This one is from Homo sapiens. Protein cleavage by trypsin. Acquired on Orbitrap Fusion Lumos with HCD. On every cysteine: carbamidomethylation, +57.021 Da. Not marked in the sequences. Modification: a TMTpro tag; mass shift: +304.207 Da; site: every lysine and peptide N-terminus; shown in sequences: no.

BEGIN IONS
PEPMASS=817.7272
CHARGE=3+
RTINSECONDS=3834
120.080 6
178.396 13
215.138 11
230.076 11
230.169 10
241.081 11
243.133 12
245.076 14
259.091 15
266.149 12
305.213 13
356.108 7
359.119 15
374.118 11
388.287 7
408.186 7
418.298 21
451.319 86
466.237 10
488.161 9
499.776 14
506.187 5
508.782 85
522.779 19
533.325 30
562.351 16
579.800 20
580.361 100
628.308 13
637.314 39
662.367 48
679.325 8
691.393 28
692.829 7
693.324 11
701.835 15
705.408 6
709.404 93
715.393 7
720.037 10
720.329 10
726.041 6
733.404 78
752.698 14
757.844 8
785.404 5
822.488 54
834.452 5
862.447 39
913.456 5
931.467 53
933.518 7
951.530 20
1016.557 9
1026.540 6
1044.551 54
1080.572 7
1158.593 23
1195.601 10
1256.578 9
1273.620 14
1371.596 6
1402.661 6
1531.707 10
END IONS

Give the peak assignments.
ion	m/z
y1 +K	451.319
y2 +E	580.361
y3 +E	709.404
y4 +L	822.488
y5 +E	951.530
y6 +E	1080.572
y7 +D	1195.601
b1 +I	418.298
b2 +D	533.325
b3 +E	662.367
b4 +A	733.404
b5 +E	862.447
b8 +S(+79.97)LN	1256.578
b9 +D	1371.596
y2-18	562.351
y3-18	691.393
y5-18	933.518
b4-18	715.393
b6-98	931.467
b7-98	1044.551
b8-98	1158.593
b9-98	1273.620
b10-98	1402.661
b11-98	1531.707
a4	705.408
a5	834.452
int EL-28	215.138
int ND	230.076
int EE-18	241.081
int EL	243.133
int DE	245.076
int EE	259.091
int DEE-18	356.108
int NDE	359.119
int DEE	374.118
int NDEE	488.161
intact tag	305.213

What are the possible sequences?
#1 IDEAES(+79.97)LNDEELEEK (0.99)

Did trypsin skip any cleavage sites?
Count: 0.

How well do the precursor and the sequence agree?
Against the calculated m/z of 817.7272, the error is 0.0 ppm.

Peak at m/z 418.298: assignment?
What appears at m/z 418.298 is b1, namely the first residue (I), charge 1+.

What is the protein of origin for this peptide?
SWI/SNF-related matrix-associated actin-dependent regulator of chromatin subfamily A member 5 (SMARCA5, O60264), residues 820 to 834.